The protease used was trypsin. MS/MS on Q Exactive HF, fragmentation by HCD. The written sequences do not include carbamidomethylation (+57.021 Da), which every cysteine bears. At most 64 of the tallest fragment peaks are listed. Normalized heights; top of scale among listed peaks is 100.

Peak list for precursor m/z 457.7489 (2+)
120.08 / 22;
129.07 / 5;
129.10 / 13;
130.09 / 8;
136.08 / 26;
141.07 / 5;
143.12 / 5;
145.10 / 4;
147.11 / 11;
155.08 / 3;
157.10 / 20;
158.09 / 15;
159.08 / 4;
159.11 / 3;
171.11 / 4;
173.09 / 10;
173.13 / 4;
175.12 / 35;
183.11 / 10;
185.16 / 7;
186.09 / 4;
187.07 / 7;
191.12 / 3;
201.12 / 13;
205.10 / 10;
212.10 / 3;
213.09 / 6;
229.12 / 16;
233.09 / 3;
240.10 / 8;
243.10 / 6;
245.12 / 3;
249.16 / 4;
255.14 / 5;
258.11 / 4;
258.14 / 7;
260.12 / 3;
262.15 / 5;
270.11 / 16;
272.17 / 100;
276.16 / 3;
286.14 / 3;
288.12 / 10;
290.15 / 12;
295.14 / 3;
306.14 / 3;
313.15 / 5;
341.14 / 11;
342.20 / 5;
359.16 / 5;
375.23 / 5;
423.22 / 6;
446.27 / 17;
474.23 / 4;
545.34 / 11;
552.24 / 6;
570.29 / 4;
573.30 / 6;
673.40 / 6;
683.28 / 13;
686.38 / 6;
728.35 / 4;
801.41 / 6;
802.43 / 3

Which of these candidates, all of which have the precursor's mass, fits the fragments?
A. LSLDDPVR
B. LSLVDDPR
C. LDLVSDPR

C (LDLVSDPR). Matched b and y ion counts: 3 for A, 4 for B and 8 for C.

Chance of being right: 99%
Annotated peaks: 175.12 -> y1, 272.17 -> y2, 474.23 -> y4, 573.30 -> y5, 686.38 -> y6, 801.41 -> y7, 229.12 -> b2, 342.20 -> b3, 158.09 -> y1-NH3, 255.14 -> y2-NH3, 201.12 -> a2